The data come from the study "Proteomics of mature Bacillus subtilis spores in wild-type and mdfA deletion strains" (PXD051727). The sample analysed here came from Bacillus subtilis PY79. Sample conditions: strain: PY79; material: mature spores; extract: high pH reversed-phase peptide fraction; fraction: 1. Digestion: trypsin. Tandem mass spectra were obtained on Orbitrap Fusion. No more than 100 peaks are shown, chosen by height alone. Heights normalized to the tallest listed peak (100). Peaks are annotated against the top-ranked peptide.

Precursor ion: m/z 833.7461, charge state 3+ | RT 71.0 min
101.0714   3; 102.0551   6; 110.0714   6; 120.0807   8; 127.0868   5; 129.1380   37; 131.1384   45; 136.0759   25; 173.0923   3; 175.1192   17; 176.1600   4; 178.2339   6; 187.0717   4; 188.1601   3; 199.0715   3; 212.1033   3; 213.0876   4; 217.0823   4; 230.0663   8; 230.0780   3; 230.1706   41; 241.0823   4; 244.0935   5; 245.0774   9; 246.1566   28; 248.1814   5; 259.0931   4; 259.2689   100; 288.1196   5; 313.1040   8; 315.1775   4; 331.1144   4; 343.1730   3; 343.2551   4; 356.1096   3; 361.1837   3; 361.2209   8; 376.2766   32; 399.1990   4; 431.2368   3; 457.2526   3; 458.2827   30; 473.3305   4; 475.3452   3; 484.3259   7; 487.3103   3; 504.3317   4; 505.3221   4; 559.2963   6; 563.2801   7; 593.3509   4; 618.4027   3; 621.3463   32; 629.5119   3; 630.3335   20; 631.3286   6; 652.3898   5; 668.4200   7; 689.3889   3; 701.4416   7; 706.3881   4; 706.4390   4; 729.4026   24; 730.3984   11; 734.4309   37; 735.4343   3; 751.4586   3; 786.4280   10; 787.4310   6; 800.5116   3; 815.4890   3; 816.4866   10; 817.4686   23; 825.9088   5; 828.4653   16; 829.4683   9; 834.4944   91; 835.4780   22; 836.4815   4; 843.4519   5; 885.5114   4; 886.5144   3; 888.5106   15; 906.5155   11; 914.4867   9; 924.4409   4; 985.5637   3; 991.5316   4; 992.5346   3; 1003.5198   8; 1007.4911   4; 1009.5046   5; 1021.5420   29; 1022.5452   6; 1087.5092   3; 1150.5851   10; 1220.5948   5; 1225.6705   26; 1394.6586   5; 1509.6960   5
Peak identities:
mz,ion
175.1192,y1
246.1566,y2
431.2368,y4
559.2963,y5
630.3335,y6
729.4026,y7
828.4653,y8
991.5316,y9
1220.5948,y11
343.2551,b1
458.2827,b2
621.3463,b3
734.4309,b4
835.4780,b5
906.5155,b6
1021.5420,b7
1150.5851,b8
1394.6586,b10
343.1730,y3-NH3
817.4686,b5-H2O
888.5106,b6-H2O
593.3509,a3
706.4390,a4
173.0923,internal TA
187.0717,internal AD
217.0823,internal DE-CO
230.0780,internal DN
241.0823,internal EE-H2O
245.0774,internal DE
259.0931,internal EE
288.1196,internal TAD
101.0714,imm Q
102.0551,imm E
136.0759,imm Y
230.1706,cleaved tag
129.1380,tag reporter
131.1384,tag reporter
735.4343,b4 isotope
829.4683,y8 isotope
836.4815,b5 isotope
992.5346,y9 isotope
1022.5452,b7 isotope
Assignment: (tmt)-IDYLTADEEDNYVVAQANAR
Est. probability: 0.99
Modified residues: a TMT 6/10/11-plex tag on the N-terminus | Formula: C105[13C]4H168N27[15N]O39 | Cleavages seen: 18 of 19 | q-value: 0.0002 | Organism: Bacillus subtilis | Measured neutral mass: 2498.216 Da | Order not shown by the fragments: A17-N18